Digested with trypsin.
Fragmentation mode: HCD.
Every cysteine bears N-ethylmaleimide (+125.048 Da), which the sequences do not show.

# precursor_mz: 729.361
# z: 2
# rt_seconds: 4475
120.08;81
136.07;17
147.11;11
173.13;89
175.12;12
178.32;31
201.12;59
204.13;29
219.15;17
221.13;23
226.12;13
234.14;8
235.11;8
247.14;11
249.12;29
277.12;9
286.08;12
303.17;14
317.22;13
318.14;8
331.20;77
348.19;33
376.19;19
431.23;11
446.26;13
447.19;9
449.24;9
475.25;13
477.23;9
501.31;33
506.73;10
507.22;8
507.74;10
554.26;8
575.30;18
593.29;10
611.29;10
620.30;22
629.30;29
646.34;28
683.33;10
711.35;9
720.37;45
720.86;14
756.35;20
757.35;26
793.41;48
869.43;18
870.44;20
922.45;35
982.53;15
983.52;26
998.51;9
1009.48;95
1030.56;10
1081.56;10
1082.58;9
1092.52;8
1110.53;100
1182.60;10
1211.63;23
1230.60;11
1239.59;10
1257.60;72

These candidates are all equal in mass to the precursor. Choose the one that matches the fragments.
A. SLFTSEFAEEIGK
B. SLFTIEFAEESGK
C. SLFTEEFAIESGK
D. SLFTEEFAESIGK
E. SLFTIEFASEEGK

SLFTSEFAEEIGK (A).

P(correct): 99%
Peak identities: 147.11 [y1], 204.13 [y2], 317.22 [y3], 446.26 [y4], 575.30 [y5], 646.34 [y6], 793.41 [y7], 922.45 [y8], 1009.48 [y9], 1110.53 [y10], 1257.60 [y11], 629.30 [y11 2+], 201.12 [b2], 348.19 [b3], 449.24 [b4], 1092.52 [y10-H2O], 1239.59 [y11-H2O], 620.30 [y11-H2O 2+], 431.23 [b4-H2O], 173.13 [a2], 221.13 [int. FT-CO], 249.12 [int. FT], 277.12 [int. EF], 120.08 [imm. F]